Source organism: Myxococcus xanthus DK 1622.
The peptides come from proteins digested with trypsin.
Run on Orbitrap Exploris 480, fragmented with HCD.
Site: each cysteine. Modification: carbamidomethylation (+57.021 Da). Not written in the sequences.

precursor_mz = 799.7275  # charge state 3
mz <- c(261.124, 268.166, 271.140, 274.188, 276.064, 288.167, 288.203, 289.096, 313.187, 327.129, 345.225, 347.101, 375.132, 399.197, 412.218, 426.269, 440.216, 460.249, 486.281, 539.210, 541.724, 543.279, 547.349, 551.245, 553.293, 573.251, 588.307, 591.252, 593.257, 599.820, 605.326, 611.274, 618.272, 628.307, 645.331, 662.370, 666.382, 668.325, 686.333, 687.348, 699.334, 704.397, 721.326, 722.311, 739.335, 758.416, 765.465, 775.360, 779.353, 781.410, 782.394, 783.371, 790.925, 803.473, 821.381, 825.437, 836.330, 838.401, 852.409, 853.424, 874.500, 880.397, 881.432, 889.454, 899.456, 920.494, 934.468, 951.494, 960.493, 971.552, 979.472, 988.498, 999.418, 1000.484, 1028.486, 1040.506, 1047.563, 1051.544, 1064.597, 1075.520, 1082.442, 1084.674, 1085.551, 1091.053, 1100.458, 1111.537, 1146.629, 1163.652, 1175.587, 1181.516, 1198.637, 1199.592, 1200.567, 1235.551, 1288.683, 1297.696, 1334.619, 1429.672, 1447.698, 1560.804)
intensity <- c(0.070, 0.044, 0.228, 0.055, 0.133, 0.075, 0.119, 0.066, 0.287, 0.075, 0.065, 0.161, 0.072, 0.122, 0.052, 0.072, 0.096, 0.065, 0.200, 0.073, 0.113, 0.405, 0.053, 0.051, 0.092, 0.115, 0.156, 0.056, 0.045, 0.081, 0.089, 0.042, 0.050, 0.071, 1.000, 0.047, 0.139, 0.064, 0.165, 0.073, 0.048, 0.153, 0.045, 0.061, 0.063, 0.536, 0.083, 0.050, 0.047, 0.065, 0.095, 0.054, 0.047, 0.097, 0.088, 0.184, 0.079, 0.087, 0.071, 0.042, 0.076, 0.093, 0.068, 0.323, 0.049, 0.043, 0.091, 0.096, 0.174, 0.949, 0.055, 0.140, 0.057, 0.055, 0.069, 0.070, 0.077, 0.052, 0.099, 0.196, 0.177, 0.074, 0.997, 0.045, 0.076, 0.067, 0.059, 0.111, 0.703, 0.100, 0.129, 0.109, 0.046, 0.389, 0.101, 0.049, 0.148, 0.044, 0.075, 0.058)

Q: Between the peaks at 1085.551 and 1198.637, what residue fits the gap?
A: The gap equals 113.086 and corresponds to leucine or isoleucine (L/I), which has a residue mass of 113.084.

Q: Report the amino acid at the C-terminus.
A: Lysine (K)

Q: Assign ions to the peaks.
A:
- 547.349: y(5)
- 662.370: y(6) +D
- 825.437: y(7) +Y
- 988.498: y(8) +Y
- 1085.551: y(9) +P
- 543.279: y(9) 2+
- 1198.637: y(10) +L
- 599.820: y(10) 2+
- 1297.696: y(11) +V
- 781.410: y(13) 2+ +YT
- 593.257: b(6)
- 1100.458: b(10)
- 1082.442: b(10)-H2O
- 1181.516: b(11)-H2O
- 539.210: PYYD internal

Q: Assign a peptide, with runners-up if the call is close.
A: VDSGAYENYTVLPYYDSLLSK
Confidence: 0.90
Likely co-fragmented peptide: GNVQPDNILLVCDAMIGQDAVR (3+), giving b(3) 271.140, y(2) 274.188, y(3) 345.225, b(4) 399.197, y(4) 460.249, y(5) 588.307, b(6) 611.274, y(6) 645.331, y(7) 758.416, b(8) 838.401, y(8) 889.454, b(9) 951.494, y(9) 960.493, y(10) 1075.520, y(11) 1235.551, y(12) 1334.619, y(13) 1447.698